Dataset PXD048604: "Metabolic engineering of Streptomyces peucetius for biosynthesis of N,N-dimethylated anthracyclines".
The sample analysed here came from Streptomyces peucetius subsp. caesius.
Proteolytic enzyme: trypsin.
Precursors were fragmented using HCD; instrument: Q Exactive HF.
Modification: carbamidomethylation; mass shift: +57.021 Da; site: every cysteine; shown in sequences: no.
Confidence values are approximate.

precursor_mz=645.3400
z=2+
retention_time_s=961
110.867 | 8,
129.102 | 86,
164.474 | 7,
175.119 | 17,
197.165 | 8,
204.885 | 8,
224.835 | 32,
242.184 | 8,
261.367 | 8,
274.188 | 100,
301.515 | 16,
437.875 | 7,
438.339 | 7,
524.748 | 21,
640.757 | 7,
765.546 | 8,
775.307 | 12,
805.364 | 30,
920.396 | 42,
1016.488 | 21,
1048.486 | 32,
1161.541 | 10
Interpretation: KIKDGTEEDVR [0.99]
Formula: C53H92N16O21
Calculated mass: 1288.6623 Da
Measured neutral mass: 1288.665 Da
Residues whose order the peaks leave open: K1-I2, G5-D9
Fragment ions: y1 at 175.119, b2 at 242.184, y2 at 274.188, y9++ at 524.748, y7 at 805.364, y8 at 920.396, b9 at 1016.488, y9 at 1048.486